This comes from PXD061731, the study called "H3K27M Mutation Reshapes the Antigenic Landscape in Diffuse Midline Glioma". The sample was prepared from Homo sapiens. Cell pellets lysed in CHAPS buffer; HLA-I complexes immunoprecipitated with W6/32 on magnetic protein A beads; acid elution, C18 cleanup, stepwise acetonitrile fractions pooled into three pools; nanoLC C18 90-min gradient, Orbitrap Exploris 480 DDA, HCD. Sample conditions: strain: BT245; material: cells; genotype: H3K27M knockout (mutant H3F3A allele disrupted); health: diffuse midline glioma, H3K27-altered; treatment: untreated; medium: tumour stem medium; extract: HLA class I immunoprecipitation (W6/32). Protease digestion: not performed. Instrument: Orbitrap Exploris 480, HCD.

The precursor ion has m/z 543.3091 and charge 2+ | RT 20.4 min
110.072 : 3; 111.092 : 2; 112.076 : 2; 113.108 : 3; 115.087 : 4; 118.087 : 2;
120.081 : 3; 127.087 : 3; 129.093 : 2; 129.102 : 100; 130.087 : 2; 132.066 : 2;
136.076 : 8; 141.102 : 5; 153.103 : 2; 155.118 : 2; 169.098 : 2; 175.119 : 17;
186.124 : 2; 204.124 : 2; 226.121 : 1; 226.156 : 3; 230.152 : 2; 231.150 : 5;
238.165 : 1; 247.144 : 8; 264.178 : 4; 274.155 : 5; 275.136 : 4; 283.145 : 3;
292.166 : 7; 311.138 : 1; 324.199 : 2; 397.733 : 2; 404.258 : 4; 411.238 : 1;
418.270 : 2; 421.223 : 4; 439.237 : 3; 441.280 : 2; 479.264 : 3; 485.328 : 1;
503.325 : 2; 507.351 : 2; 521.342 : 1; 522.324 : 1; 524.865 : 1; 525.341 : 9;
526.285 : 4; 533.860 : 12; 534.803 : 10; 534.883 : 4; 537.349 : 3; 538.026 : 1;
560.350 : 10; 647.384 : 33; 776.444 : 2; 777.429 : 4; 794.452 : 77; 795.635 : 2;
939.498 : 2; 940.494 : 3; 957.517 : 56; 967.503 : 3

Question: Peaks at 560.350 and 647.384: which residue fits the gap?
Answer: The spacing of 87.034 matches serine (S), whose residue mass is 87.032.

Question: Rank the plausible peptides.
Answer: KYFSGVTKR
Estimated confidence: 0.99

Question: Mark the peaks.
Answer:
794.452  y7
957.517  y8
647.384  y6
175.119  y1
560.350  y5
534.803  p-17^2+
136.076  imm. Y
292.166  b2
274.155  b2-18
421.223  b3-18
275.136  b2-17
777.429  y7-17
404.258  y3
439.237  b3
120.081  imm. F
479.264  y8^2+
940.494  y8-17
283.145  b5-18^2+
503.325  y4
397.733  y7^2+
776.444  y7-18
230.152  int. TK
939.498  y8-18
324.199  y6^2+
311.138  int. YF
411.238  a3
485.328  y4-18

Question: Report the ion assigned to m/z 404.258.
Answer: The annotation at m/z 404.258 is y3, which stands for the last 3 residues (TKR), charge 1+.